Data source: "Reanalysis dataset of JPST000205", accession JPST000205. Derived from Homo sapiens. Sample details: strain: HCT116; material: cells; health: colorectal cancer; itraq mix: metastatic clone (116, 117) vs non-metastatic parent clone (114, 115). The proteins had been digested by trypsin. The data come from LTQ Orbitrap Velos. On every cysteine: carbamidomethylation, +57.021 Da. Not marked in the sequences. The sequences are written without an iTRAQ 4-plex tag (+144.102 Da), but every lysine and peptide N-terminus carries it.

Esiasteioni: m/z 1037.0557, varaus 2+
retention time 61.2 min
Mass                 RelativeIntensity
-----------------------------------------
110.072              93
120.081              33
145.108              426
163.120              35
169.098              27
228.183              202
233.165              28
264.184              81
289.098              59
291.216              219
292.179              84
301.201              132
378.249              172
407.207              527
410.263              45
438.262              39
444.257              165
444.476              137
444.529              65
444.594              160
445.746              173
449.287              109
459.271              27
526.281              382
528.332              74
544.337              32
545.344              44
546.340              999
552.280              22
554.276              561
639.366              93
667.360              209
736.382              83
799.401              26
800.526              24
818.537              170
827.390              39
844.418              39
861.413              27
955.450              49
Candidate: FDFLCQYHKPASK
Confidence in the match: 0.99
Mods: only the fixed ones; Elemental formula: C88[13C]9H145N22[15N]3O23S; Error: +4.3 ppm; Share of listed intensity explained: 76%; Bond coverage: 11 of 12; Protein: Obg-like ATPase 1 (OLA1, Q9NTK5); Residues: 71-83; Measured neutral mass: 2072.097 Da
Assignments:
110.072: imm H
120.081: imm F
145.108: cleaved tag
169.098: PA internal
264.184: a1
289.098: CQ internal
291.216: y1
292.179: b1
378.249: y2
407.207: b2
410.263: HK internal
449.287: y3
526.281: a3
528.332: y4-H2O
546.340: y4
554.276: b3
639.366: a4
667.360: b4
799.401: a5
800.526: y5-H2O
818.537: y5
827.390: b5
955.450: b6